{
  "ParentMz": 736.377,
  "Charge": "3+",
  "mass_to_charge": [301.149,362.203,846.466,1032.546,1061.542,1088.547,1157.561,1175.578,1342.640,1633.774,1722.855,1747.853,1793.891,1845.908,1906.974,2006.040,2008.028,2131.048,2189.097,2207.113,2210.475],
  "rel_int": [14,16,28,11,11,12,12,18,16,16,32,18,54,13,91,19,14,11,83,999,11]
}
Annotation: b3 301.149 | y3 362.203 | y8 846.466 | y9 1032.546 | b10 1088.547 | b11-18 1157.561 | b11 1175.578 | b15 1633.774 | y15 1722.855 | y16 1793.891 | b17 1845.908 | y17 1906.974 | y18 2006.040 | prec 2207.113
Sequence: SNVIAHEISHSWTGNLVTNK
Confidence: 0.90
PTMs: none | Source protein: Leukotriene A-4 hydrolase (Lta4h, P24527) | Observed mass: 2206.109 Da | Peptide ends: one end was not made by the enzyme | Residues whose order the peaks leave open: S1-N2, H6-H10, T13-N15, L16-V17, T18-K20

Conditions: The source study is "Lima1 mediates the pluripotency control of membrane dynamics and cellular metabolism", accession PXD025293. Sample organism: Mus musculus. Experimental condition: treatment: proximity-dependent biotinylation of Lima1 interactors; extract: anti-biotin antibody enrichment of biotinylated peptides. Proteins were proteolysed with trypsin. Acquisition was done on timsTOF Pro. Where isotope peaks gave a fragment's charge, it was converted to its singly charged m/z.